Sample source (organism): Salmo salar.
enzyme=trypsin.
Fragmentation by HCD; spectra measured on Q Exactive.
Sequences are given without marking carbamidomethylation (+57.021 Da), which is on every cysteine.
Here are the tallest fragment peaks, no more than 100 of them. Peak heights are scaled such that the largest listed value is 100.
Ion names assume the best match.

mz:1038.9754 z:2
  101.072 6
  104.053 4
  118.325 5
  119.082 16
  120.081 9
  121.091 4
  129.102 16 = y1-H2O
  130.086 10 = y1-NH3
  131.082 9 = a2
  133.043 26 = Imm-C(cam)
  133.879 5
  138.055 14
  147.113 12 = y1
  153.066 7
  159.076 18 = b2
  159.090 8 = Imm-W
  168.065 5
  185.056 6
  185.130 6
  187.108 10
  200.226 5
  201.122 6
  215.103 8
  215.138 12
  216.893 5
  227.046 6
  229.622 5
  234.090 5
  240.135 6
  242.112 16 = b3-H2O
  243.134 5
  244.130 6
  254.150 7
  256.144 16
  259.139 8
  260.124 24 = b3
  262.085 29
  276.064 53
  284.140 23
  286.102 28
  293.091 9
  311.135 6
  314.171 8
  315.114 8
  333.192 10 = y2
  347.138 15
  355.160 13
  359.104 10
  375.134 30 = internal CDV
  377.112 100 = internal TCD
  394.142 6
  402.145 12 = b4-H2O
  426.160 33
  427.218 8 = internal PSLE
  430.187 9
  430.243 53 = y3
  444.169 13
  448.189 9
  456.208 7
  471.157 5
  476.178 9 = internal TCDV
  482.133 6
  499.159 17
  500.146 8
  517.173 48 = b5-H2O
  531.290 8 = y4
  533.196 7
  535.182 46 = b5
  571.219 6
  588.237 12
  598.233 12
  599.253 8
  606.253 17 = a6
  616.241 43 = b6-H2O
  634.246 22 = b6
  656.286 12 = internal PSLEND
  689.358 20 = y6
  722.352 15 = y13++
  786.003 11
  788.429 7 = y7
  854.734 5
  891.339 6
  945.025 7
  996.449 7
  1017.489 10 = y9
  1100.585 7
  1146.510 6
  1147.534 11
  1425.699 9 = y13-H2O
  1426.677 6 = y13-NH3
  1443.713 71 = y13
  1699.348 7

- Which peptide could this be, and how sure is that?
  - SATCDVPSLENDVTGTPWK | firm